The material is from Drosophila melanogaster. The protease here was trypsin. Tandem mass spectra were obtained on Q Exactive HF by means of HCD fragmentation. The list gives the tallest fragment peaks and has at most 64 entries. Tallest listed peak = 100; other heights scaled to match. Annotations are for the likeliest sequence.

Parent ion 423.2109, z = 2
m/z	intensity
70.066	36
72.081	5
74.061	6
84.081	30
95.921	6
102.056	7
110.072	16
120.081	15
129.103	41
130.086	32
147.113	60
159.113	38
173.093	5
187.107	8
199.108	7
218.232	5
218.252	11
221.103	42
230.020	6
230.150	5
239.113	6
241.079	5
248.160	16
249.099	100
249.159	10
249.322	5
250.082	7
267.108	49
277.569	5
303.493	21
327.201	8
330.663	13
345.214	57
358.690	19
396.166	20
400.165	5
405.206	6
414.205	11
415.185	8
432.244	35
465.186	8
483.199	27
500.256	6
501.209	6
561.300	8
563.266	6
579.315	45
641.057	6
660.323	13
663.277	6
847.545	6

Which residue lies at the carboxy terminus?
Lysine [K].

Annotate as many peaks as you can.
- y(1) +K, 147.113
- y(2) +T, 248.160
- y(3) +P, 345.214
- y(4) +S, 432.244
- y(5) +F, 579.315
- y(6)(2+) +H, 358.690
- b(2) +EH, 267.108
- b(4) +FS, 501.209
- y(1)-H2O, 129.103
- y(1)-NH3, 130.086
- y(2)-H2O, 230.150
- y(3)-H2O, 327.201
- y(5)-H2O, 561.300
- b(2)-H2O, 249.099
- b(3)-H2O, 396.166
- b(4)-H2O, 483.199
- a(1), 102.056
- a(2), 239.113
- precursor-H2O(2+), 414.205
- internal PT, 199.108
- Imm-P, 70.066
- Imm-T, 74.061
- Imm-K-NH3, 84.081
- Imm-H, 110.072
- Imm-F, 120.081

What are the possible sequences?
#1 EHFSPTK (0.99)